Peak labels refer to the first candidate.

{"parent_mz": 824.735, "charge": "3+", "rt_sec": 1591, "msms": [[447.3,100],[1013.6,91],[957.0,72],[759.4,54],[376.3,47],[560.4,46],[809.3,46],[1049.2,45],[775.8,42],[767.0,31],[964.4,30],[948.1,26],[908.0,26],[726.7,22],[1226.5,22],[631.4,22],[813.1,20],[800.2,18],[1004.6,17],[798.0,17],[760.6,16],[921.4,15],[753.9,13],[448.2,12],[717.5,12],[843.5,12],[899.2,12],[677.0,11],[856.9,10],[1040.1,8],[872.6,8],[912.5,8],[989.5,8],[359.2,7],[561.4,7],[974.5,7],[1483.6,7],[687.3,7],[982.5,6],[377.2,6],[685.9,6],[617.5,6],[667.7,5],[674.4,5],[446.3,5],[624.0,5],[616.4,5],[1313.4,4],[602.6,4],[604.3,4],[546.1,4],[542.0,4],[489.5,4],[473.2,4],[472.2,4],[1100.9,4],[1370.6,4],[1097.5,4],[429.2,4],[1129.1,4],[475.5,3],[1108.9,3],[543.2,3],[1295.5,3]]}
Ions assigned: 376.3 = y(1), 447.3 = y(2), 560.4 = y(3), 631.4 = y(4), 989.5 = y(7), 624.0 = y(10)^2, 472.2 = b(2), 982.5 = b(6), 1097.5 = b(7), 1226.5 = b(8), 1370.6 = b(10), 685.9 = b(10)^2, 1483.6 = b(11), 856.9 = b(13)^2, 921.4 = b(14)^2, 957.0 = b(15)^2, 1013.6 = b(16)^2, 1049.2 = b(17)^2, 1295.5 = b(9)-18, 677.0 = b(10)-18^2, 872.6 = b(14)-98^2, 912.5 = b(14)-18^2, 908.0 = b(15)-98^2, 948.1 = b(15)-18^2, 1004.6 = b(16)-18^2, 1040.1 = b(17)-18^2, 964.4 = b(6)-18 or b(16)-98^2, 377.2 = y(1)+i, 448.2 = y(2)+i, 561.4 = y(3)+i
Plausible peptides:
1) [TMT6plex]-ELS[Phospho]QNTDESGLNDEAIAK[TMT6plex], very strong
Elemental formula: C94[13C]8H169N24[15N]2O42P
Monoisotopic mass: 2471.1834 Da
Share of listed intensity explained: 62%
Cleavages seen: 11 of 17
Source protein: Replication factor C subunit 1 (RFC1, P35251)
Location: 188-205
Protein's organism: Homo sapiens

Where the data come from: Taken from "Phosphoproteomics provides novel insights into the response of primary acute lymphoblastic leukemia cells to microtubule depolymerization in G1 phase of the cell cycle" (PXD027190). The analysed material came from Homo sapiens. The sample: strain: ALL-5 primary acute lymphoblastic leukemia cells; material: cells (G1 phase, elutriated); health: acute lymphoblastic leukemia; medium: Iscove's Modified Dulbecco's Medium with supplements; extract: phosphopeptide enriched (TiO2 and Fe-NTA). Digest: trypsin. Instrument of acquisition: Orbitrap Fusion Lumos. Fragment tolerance: 0.5 m/z.